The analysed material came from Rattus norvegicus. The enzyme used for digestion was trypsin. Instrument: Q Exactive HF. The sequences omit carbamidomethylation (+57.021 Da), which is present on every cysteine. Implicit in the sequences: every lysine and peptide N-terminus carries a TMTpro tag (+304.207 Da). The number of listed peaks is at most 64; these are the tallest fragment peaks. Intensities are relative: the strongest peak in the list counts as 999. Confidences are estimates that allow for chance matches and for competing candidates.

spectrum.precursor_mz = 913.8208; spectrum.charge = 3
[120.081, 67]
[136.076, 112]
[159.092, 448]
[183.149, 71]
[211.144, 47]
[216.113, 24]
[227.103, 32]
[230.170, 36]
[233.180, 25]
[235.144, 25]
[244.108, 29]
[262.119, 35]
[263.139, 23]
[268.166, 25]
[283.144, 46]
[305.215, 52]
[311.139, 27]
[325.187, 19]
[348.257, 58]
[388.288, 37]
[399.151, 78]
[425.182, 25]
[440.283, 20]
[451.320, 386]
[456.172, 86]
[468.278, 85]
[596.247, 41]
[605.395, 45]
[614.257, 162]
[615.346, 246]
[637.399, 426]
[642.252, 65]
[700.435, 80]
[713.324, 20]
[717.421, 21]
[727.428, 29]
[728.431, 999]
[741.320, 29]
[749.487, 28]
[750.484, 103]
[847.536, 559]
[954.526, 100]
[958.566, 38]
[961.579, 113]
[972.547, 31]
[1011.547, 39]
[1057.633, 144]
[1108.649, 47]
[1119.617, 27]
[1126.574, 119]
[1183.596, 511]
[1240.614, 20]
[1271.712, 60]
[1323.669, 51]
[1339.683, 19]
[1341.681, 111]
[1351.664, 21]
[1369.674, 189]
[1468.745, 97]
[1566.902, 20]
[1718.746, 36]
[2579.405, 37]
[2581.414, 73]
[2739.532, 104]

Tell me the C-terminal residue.
It is lysine (K).

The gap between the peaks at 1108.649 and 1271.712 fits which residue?
The step is 163.063; tyrosine (Y) has residue mass 163.063 and matches it.

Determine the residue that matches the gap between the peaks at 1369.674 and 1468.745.
Gap 99.071: valine (V), residue mass 99.068.

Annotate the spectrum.
m/z 451.320: y1 +K
m/z 637.399: y2 +W
m/z 750.484: y3 +L
m/z 847.536: y4 +P
m/z 961.579: y5 +N
m/z 1108.649: y6 +F
m/z 1271.712: y7 +Y
m/z 468.278: b1 +Y
m/z 615.346: b2 +F
m/z 728.431: b3 +I
m/z 954.526: b5 +PE
m/z 1011.547: b6 +G
m/z 1126.574: b7 +D
m/z 1183.596: b8 +G
m/z 1369.674: b9 +W
m/z 1468.745: b10 +V
m/z 1351.664: b9-18
m/z 440.283: a1
m/z 700.435: a3
m/z 1341.681: a9
m/z 183.149: int. IP-28
m/z 211.144: int. IP
m/z 216.113: int. GW-28
m/z 227.103: int. PE
m/z 235.144: int. VY-28
m/z 244.108: int. GW
m/z 262.119: int. FN
m/z 263.139: int. VY
m/z 283.144: int. YF-28
m/z 311.139: int. YF
m/z 325.187: int. NPL
m/z 399.151: int. PEGD
m/z 425.182: int. YFN
m/z 456.172: int. PEGDG
m/z 642.252: int. PEGDGW
m/z 120.081: immonium F
m/z 136.076: immonium Y
m/z 159.092: immonium W
m/z 305.215: tag ion

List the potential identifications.
1. YFIPEGDGWVYFNPLWK (prob. 0.99)

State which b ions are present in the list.
b1, b2, b3, b5, b6, b7, b8, b9 and b10.

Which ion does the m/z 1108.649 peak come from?
The ion at m/z 1108.649 is y6, corresponding to the last 6 residues (FNPLWK), charge 1+.

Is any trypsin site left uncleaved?
Missed sites: 0.